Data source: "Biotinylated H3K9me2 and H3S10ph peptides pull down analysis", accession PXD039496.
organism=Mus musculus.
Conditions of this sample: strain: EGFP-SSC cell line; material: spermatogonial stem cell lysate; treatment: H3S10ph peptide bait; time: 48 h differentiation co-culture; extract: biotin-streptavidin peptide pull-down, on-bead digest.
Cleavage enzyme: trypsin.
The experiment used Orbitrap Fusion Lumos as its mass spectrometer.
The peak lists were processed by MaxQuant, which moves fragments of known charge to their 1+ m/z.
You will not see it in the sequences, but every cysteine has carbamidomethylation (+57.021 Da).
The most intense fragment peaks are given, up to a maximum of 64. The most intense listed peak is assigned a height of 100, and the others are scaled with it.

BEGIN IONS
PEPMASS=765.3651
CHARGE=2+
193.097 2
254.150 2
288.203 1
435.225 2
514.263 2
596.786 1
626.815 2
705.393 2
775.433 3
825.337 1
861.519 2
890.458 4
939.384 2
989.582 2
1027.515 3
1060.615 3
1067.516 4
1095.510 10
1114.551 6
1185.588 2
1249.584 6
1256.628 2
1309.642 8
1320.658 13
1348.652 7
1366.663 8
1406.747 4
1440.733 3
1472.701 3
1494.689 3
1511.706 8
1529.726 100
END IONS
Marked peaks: 288.203 y2 +LR, 775.433 y7, 890.458 y8 +D, 1027.515 y9 +H, 514.263 y9^2, 1114.551 y10 +S, 1185.588 y11 +A, 1256.628 y12 +A, 1472.701 y14 +SE, 1529.726 precursor
Assignment: GSEAASHDGTVTELR - high
PTMs: none
Chemical formula: C61H100N20O26
Error: +2.5 ppm
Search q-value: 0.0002
Protein's organism: Mus musculus
Precursor neutral mass: 1528.716 Da
Stretches of unproven order: S2-E3, G9-E13, L14-R15